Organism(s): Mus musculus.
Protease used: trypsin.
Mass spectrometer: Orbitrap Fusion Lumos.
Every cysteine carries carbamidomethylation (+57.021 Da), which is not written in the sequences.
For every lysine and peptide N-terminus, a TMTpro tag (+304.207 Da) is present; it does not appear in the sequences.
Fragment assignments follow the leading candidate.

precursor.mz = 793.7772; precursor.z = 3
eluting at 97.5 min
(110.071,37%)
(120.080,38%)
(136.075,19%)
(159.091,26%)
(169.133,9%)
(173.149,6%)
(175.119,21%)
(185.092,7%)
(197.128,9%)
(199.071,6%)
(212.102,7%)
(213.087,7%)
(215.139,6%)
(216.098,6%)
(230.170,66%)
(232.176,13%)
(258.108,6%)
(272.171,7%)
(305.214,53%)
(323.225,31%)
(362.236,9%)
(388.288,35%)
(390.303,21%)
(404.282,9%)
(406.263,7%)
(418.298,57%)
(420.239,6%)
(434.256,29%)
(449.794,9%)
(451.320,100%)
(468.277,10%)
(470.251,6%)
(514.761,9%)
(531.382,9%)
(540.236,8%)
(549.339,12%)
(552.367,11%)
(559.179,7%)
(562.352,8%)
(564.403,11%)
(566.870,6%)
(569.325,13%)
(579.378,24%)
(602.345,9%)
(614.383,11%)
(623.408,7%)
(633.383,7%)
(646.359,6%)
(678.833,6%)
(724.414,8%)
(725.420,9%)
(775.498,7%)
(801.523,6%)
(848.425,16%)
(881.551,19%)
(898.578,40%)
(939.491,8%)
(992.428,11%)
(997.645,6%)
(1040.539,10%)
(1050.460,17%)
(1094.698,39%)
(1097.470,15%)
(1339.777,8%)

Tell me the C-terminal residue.
Arginine [R].

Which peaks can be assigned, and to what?
y1 +R = 175.12; y2 +P = 272.17; y4 +PK = 801.52; y5 +P = 898.58; y5++ = 449.79; y6 +V = 997.65; y7 +P = 1094.70; y9 +NM = 1339.78; b1 +L = 418.30; b2 +M = 549.34; b5 +NEF = 939.49; b6 +T = 1040.54; y5-NH3 = 881.55; b3-NH3 = 646.36; a1 = 390.30; F immonium = 120.08; tag ion = 305.21

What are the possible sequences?
LMNEFTNMPVPPKPR (prob. 99%)

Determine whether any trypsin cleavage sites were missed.
No site was missed.

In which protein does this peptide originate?
Ubiquitin carboxyl-terminal hydrolase 10 (Usp10, P52479), residues 462 to 476.

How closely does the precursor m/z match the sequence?
Expected m/z 793.7773; deviation -0.1 ppm.

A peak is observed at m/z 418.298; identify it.
The annotation at m/z 418.298 is b1, which stands for the first residue (L), charge 1+.